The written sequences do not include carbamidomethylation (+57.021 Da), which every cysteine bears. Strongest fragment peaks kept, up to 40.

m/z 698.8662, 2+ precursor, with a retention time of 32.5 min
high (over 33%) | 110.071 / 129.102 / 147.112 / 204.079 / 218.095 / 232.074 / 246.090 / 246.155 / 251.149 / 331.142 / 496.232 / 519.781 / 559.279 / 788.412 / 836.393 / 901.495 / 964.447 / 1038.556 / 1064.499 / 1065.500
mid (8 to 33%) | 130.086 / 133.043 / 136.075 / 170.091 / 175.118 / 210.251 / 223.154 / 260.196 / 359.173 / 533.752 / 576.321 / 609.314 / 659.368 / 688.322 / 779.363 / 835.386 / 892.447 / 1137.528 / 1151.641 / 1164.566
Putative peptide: NMIHIEAQEAIK
Match probability: 99%
Modified residues: none; Molecular formula: C60H101N17O19S; Calculated mass: 1395.7180 Da; Explained intensity: 53%; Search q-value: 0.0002; Protein: PDZ and LIM domain protein 5-like isoform X1 (LOC116308055, A0A6P8J2Q6); Order taken from the database: N1-M2, A7-E9
Assignments:
| m/z | ion |
|---|---|
| 110.071 | immonium H |
| 129.102 | y1-H2O |
| 130.086 | y1-NH3 |
| 147.112 | y1 |
| 218.095 | a2 |
| 223.154 | int(IH-CO) |
| 246.090 | b2 |
| 251.149 | int(IH) |
| 260.196 | y2 |
| 359.173 | b3 |
| 496.232 | b4 |
| 519.781 | y9²⁺ |
| 533.752 | b9²⁺ |
| 576.321 | y10²⁺ |
| 609.314 | b5 |
| 659.368 | y6 |
| 788.412 | y7 |
| 901.495 | y8 |
| 1038.556 | y9 |
| 1137.528 | b10 |
| 1151.641 | y10 |

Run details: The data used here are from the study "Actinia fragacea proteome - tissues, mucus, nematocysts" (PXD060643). Sample organism: Actinia fragacea. Digestion protease: trypsin. For these measurements the instrument was Q Exactive HF.